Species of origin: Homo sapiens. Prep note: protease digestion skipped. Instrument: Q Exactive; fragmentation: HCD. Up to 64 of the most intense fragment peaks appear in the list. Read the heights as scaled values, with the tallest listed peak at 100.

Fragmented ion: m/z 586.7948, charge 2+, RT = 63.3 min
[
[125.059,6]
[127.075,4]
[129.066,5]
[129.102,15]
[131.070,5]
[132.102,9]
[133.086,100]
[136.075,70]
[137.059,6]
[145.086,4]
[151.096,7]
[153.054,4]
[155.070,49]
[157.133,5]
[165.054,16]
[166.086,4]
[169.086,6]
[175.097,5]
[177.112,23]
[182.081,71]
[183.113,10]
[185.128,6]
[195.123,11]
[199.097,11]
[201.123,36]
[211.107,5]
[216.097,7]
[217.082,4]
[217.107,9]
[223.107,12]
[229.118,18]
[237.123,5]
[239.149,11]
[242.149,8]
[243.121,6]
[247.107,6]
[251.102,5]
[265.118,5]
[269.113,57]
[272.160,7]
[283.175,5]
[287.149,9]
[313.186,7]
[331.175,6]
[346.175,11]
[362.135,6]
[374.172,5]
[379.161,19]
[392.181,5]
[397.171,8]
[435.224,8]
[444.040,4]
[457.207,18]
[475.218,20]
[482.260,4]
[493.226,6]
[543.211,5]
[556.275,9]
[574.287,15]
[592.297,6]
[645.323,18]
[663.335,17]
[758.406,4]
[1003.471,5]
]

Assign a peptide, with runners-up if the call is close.
EVYTVAIQSY (confidence 99%)

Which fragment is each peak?
136.075 imm. Y, 157.133 internal-AI-CO, 182.081 y1, 185.128 internal-AI, 201.123 a2, 211.107 b2-H2O, 216.097 internal-QS, 229.118 b2, 237.123 internal-YT-CO, 242.149 internal-IQ, 247.107 internal-YT-H2O, 251.102 y2-H2O, 265.118 internal-YT, 269.113 y2, 272.160 internal-TVA, 313.186 internal-AIQ, 374.172 b3-H2O, 379.161 y3-H2O, 392.181 b3, 397.171 y3, 435.224 internal-YTVA, 475.218 b4-H2O, 493.226 b4, 574.287 b5-H2O, 592.297 b5, 645.323 b6-H2O, 663.335 b6, 758.406 b7-H2O

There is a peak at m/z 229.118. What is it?
mz=229.118; ion=b2; description=the first 2 residues (EV), charge 1+